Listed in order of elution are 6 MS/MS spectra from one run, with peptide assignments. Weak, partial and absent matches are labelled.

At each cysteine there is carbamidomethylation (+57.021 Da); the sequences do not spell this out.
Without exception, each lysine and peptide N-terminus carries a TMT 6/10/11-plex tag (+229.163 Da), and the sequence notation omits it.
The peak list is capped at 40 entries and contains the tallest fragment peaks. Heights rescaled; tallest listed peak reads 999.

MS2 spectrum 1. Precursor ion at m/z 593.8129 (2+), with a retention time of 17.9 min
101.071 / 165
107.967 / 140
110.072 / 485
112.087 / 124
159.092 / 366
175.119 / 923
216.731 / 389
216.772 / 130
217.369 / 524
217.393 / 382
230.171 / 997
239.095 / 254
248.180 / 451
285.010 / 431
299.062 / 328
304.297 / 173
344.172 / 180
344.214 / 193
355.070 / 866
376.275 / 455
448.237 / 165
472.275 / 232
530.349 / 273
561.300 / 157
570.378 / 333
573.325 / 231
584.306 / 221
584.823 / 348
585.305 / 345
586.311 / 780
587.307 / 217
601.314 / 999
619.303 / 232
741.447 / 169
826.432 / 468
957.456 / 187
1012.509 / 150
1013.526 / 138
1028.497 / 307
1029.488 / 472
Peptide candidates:
- NQEPQWR (0.50)
Peak labels: 175.119 -> y1, 586.311 -> y4, 344.214 -> b1, 472.275 -> b2, 601.314 -> b3, 826.432 -> b5, 1012.509 -> b6, 344.172 -> y2-NH3, 573.325 -> a3, 585.305 -> p-NH3++, 101.071 -> Imm-Q, 112.087 -> Imm-R-NH3, 159.092 -> Imm-W, 230.171 -> cleaved tag

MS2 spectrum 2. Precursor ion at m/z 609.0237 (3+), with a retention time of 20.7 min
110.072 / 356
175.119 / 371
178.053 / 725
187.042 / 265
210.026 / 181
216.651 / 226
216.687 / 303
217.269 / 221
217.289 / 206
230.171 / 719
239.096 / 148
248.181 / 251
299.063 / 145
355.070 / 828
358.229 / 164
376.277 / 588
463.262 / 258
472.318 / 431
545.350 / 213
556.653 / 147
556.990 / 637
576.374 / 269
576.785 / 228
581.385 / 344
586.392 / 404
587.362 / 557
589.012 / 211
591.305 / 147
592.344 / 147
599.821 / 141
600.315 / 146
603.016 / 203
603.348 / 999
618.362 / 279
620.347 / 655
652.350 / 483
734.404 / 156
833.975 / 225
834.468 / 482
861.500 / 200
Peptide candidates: unknown

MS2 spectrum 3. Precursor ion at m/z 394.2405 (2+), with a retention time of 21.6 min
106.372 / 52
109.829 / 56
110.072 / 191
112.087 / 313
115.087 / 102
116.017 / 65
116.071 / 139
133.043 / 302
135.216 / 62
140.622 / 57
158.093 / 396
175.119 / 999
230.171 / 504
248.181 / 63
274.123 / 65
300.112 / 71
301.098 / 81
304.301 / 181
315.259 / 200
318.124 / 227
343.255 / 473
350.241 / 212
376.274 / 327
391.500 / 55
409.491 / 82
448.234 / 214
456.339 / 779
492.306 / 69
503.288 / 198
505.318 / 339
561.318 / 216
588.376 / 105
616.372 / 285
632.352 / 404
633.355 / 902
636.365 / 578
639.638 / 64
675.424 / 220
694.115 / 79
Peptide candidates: unknown

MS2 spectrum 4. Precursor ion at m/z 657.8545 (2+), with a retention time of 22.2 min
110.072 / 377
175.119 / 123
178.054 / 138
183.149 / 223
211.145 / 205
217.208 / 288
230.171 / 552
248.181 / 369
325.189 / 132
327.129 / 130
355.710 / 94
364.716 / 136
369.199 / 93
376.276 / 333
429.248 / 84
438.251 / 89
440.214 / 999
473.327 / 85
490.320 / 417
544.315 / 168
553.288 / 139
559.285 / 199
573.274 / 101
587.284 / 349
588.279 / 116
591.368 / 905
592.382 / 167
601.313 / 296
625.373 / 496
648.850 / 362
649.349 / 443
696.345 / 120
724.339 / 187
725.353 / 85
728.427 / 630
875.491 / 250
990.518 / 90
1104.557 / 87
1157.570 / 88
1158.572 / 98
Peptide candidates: unidentified

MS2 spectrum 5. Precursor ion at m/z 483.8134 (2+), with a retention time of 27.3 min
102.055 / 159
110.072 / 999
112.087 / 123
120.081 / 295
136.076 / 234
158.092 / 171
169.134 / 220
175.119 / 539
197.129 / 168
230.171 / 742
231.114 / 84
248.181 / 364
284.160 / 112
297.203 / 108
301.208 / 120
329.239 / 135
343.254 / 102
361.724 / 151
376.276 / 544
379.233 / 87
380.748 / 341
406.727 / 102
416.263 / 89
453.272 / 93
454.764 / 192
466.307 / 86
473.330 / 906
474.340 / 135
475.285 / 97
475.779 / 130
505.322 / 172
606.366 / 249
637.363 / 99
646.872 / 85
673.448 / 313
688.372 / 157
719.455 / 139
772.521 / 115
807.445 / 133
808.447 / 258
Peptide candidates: no peptide assigned

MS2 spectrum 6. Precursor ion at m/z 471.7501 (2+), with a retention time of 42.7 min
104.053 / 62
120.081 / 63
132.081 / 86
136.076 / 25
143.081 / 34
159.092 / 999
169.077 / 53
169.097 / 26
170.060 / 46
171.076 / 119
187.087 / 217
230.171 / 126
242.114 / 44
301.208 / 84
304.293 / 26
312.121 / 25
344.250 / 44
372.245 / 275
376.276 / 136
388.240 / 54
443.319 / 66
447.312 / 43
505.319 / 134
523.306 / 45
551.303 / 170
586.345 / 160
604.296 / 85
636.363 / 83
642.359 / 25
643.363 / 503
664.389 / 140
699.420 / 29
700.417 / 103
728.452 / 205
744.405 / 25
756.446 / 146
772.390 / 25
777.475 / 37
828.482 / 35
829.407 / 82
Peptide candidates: not identified

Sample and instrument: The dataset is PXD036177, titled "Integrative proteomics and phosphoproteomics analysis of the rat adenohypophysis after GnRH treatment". Sample source (organism): Rattus norvegicus. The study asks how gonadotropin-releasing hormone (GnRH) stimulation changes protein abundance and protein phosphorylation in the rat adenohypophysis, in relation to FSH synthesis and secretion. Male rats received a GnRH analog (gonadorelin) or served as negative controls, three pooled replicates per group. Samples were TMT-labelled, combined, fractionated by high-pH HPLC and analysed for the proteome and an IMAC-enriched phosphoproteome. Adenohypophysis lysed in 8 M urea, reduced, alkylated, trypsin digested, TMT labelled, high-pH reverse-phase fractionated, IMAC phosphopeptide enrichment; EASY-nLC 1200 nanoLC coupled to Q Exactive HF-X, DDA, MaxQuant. Experimental condition: material: adenohypophysis; multiplexed conditions: negative control and GnRH (gonadorelin) treated. Digestion enzyme: trypsin. Fragmentation: HCD.